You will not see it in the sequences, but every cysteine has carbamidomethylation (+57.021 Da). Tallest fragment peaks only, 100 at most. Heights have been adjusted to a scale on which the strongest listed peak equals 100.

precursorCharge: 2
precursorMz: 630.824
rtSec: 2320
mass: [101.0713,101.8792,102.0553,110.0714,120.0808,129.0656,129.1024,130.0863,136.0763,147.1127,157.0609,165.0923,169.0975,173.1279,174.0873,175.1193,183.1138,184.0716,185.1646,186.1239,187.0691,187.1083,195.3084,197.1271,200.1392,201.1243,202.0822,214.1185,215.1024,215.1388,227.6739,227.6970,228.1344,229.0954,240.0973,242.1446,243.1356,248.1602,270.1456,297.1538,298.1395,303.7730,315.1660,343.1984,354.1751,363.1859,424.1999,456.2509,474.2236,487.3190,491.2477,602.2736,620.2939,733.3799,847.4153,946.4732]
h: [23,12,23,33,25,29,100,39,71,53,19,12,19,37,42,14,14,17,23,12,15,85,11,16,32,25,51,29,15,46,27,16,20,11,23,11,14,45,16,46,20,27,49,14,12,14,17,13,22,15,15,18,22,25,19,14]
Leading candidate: NSLVNIEQDTK (almost certain)
Mods: none | Chemical formula: C52H89N15O21 | Matched intensity: 44% | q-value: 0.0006 | Protein match: Ubiquitin conjugation factor E4 B (Ube4B, Q9VK44) | Residues: 629-639 | Species: Drosophila melanogaster | Residues the ladder does not order: N1-S2
Identified fragments: 129.1024 y1-H2O | 147.1127 y1 | 202.0822 b2 | 315.1660 b3 | 297.1538 b3-H2O | 248.1602 y2 | 174.0873 a2 | 130.0863 y1-NH3 | 733.3799 y6 | 101.0713 immonium Q | 102.0553 immonium E | 474.2236 y4-NH3 | 620.2939 y5 | 298.1395 b3-NH3 | 847.4153 y7 | 602.2736 y5-H2O | 184.0716 b2-H2O | 491.2477 y4 | 946.4732 y8 | 363.1859 y3

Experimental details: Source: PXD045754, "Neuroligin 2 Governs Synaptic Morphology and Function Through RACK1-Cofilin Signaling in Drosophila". Origin (species): Drosophila melanogaster. Experimental condition: extract: affinity pull-down. Digest: trypsin. Instrument used: Q Exactive. Fragmentation used: HCD.